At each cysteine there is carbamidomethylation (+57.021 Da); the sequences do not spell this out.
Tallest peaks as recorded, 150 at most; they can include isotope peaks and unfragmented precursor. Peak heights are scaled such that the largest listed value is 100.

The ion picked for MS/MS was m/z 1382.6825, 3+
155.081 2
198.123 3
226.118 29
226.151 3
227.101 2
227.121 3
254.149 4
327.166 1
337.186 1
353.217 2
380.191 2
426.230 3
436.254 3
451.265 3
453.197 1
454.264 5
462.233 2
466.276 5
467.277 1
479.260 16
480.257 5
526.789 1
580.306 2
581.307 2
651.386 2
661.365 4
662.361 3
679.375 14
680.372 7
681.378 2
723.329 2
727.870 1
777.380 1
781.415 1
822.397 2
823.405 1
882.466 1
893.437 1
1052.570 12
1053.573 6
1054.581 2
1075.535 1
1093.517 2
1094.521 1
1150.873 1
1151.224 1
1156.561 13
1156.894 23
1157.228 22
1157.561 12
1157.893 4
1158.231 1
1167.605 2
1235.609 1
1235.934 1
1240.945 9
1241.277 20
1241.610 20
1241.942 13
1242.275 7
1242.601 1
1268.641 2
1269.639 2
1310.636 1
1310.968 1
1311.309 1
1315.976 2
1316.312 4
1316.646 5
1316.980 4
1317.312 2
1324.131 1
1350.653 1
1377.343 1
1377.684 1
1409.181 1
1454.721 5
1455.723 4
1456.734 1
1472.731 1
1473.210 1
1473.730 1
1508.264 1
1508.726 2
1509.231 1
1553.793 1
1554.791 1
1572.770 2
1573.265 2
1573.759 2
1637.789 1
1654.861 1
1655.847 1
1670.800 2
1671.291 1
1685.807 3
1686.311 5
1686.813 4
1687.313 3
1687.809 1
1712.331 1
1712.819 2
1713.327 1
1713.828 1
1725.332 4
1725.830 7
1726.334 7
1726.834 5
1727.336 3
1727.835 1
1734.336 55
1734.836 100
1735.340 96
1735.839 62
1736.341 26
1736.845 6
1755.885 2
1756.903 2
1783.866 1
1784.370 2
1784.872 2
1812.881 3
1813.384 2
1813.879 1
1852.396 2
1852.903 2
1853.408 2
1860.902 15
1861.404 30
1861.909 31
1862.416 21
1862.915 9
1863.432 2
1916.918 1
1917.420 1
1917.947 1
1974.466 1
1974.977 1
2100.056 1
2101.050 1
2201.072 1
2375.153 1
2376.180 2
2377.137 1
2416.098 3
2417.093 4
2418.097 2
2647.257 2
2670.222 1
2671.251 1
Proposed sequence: VTPQPGVPPEEAGAAVAAESSTGTWTTVWTDGLTSLDRYK, 99%
Modifications: none | Matched intensity: 67% | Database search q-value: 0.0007 | Neutral mass: 4145.026 Da | Stretches of unproven order: V1-T2, P3-Q4, P5-G6, P9-E10, E11-A12, G13-E19, G23-W25, G32-L33, S35-D37, R38-K40
Peak labels: 155.081 (internal PG) | 198.123 (internal PQ-CO) | 226.118 (internal PQ) | 227.101 (internal PE) | 227.121 (internal PQ 13C) | 254.149 (internal PGV) | 327.166 (internal TPQ) | 380.191 (internal PQPG) | 426.230 (b4) | 453.197 (internal PPEE) | 466.276 (y3) | 467.277 (y3 13C) | 479.260 (internal PQPGV) | 526.789 (y9^2+) | 580.306 (b6) | 581.307 (b6 13C) | 651.386 (a7) | 661.365 (b7-H2O) | 679.375 (b7) | 727.870 (y12^2+) | 781.415 (y6) | 882.466 (y7) | 1052.570 (y9) | 1053.573 (y9 13C) | 1054.581 (y9 13C2) | 1167.605 (y10) | 1268.641 (y11) | 1269.639 (y11 13C) | 1315.976 (y38^3+) | 1316.312 (y38^3+ 13C) | 1316.646 (y38^3+ 13C2) | 1316.980 (y38^3+ 13C3) | 1454.721 (y12) | 1455.723 (y12 13C) | 1456.734 (y12 13C2) | 1472.731 (y28^2+) | 1553.793 (y13) | 1554.791 (y13 13C) | 1572.770 (y30^2+) | 1573.265 (y30^2+ 13C) | 1573.759 (y30^2+ 13C2) | 1654.861 (y14) | 1685.807 (y32^2+) | 1686.311 (y32^2+ 13C) | 1686.813 (y32^2+ 13C2) | 1687.313 (y32^2+ 13C3) | 1725.332 (y33-H2O^2+) | 1725.830 (y33-H2O^2+ 13C) | 1726.334 (y33-H2O^2+ 13C2) | 1726.834 (y33-H2O^2+ 13C3) | 1734.336 (y33^2+) | 1734.836 (y33^2+ 13C) | 1735.340 (y33^2+ 13C2) | 1735.839 (y33^2+ 13C3) | 1755.885 (y15) | 1756.903 (y15 13C) | 1783.866 (y34^2+) | 1784.370 (y34^2+ 13C) | 1784.872 (y34^2+ 13C2) | 1852.396 (y36-NH3^2+) | 1852.903 (y36-NH3^2+ 13C) | 1853.408 (y36-NH3^2+ 13C2) | 1860.902 (y36^2+) | 1861.404 (y36^2+ 13C) | 1861.909 (y36^2+ 13C2) | 1862.416 (y36^2+ 13C3) | 2100.056 (y18) | 2101.050 (y18 13C) | 2201.072 (y19) | 2375.153 (y21)

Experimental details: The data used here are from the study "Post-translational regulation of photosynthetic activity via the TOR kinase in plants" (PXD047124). The sample is from Nicotiana benthamiana. Proteolysis was carried out with trypsin. Fragmentation was carried out by HCD, with Q Exactive as the instrument.